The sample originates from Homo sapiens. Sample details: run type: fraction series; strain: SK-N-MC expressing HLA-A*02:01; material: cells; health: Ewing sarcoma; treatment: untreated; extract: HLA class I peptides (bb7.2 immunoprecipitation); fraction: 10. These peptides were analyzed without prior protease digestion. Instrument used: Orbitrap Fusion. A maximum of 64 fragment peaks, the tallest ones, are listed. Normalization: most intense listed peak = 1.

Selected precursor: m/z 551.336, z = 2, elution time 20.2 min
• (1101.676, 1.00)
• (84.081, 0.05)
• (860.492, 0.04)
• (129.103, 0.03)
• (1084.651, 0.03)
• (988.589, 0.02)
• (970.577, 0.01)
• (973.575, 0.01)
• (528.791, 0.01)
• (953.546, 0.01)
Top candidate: KLKEKSQQL
Assignment confidence: 0.90
Other candidates: none close
Formula: C48H88N14O15; Calculated monoisotopic mass: 1100.6554 Da; Share of listed intensity explained: 11%; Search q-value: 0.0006
Annotation:
m/z 84.081: imm K-NH3
m/z 860.492: y7
m/z 953.546: b8-NH3
m/z 970.577: b8
m/z 973.575: y8